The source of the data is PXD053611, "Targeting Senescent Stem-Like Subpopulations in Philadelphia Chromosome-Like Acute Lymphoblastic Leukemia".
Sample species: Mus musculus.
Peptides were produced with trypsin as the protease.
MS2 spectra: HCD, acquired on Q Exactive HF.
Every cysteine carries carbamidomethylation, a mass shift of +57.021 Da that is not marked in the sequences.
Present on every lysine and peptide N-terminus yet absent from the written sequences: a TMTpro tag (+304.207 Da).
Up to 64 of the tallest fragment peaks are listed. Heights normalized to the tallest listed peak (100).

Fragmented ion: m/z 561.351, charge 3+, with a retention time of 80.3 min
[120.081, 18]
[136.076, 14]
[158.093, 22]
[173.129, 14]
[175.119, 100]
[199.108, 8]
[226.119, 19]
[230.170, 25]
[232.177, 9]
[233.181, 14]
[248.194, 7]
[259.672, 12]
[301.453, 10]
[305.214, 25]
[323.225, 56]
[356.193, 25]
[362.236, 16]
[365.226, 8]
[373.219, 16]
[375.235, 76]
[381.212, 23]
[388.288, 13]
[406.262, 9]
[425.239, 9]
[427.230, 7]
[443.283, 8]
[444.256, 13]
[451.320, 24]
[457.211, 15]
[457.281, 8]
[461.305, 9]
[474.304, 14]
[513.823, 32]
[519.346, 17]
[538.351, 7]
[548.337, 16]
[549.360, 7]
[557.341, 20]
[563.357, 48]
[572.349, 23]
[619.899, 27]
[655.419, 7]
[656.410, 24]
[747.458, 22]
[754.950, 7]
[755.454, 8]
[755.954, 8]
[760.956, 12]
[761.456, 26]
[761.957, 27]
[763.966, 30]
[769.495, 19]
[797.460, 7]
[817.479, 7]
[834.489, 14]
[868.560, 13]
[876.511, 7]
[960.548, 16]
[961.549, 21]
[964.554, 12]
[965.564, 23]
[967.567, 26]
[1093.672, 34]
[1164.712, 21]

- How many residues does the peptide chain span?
  Its length is 13 residues.

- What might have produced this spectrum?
  GRAPQVLVLAPTR
Est. probability: 99%
Not ruled out: none

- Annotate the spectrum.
  y1-NH3 158.093
y1 175.119
int(PT) 199.108
int(PQ) 226.119
b2 2+ 259.672
whole tag 305.214
y3-NH3 356.193
b1 362.236
y10 3+ 365.226
y3 373.219
y4-NH3 427.230
y4 444.256
b6 2+ 457.281
b7 2+ 513.823
y5 557.341
b8 2+ 563.357
b3-NH3 572.349
b9 2+ 619.899
b10 2+ 655.419
y6 656.410
y7 769.495
b5-NH3 797.460
y8 868.560
y10 1093.672
y11 1164.712